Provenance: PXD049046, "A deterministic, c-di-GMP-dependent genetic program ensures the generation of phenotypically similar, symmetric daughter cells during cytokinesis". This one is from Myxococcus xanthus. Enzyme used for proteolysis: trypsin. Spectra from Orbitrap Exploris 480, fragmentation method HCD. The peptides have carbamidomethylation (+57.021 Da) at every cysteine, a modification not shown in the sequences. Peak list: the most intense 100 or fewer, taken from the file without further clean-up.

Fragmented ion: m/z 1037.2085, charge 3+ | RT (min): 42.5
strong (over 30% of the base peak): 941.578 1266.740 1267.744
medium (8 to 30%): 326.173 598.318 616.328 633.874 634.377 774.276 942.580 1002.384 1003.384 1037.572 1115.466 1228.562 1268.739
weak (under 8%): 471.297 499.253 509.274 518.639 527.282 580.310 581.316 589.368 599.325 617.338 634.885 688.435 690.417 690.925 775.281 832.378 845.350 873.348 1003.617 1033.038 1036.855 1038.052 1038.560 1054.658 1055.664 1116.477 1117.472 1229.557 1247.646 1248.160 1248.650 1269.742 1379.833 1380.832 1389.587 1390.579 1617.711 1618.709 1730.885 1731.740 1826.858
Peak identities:
589.368: y5
688.435: y6
941.578: y9
471.297: y9++
1054.658: y10
1266.740: y12
633.874: y12++
1379.833: y13
690.417: y13++
1247.646: y24++
616.328: b7
1389.587: b15
1617.711: b17
499.253: b6-H2O
598.318: b7-H2O
326.173: int LPD
599.325: b7-H2O isotope
634.377: y12++ isotope
690.925: y13++ isotope
942.580: y9 isotope
1055.664: y10 isotope
1267.744: y12 isotope
1268.739: y12 2nd isotope
1269.742: y12 3rd isotope
1380.832: y13 isotope
1390.579: b15 isotope
1618.709: b17 isotope
Best match: TLSGASVPADGASCDVELLPDLPGVVLTLSR
Certainty: probable, 90%
Mods: only the fixed ones
Calculated monoisotopic mass: 3108.6013 Da
Error: +0.8 ppm
Matched intensity: 68%
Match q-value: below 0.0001
Precursor neutral mass: 3108.604 Da
Stretches of unproven order: T1-V7, P8-D15, V16-E17, P20-D21, P23-V25, L27-R31